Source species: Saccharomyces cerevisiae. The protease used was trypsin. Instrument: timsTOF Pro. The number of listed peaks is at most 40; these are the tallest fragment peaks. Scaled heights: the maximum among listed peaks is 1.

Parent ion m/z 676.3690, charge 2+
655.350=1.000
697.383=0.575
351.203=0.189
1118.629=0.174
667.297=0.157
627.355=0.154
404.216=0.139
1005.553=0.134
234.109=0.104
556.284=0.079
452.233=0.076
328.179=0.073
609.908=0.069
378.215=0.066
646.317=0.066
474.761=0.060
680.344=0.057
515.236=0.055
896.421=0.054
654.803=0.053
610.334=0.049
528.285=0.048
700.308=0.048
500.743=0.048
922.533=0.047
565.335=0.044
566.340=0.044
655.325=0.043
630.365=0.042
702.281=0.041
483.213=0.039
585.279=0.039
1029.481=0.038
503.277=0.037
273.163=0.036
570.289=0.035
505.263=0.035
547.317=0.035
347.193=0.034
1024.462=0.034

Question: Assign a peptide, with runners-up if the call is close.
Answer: NREGVVPPVGITN (high, 99%)

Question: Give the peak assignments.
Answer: 234.109 (y2), 328.179 (b6++), 347.193 (y3), 351.203 (int PPVG), 404.216 (y4), 474.761 (b9++), 503.277 (y5), 528.285 (a5), 556.284 (b5), 565.335 (int PPVGIT), 610.334 (b12++), 627.355 (a6), 655.350 (b6), 697.383 (y7), 1005.553 (b10), 1118.629 (b11)

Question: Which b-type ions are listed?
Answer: b5, b6, b9, b10, b11 and b12.

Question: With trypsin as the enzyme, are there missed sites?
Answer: The enzyme failed to cut after R2, giving a count of 1.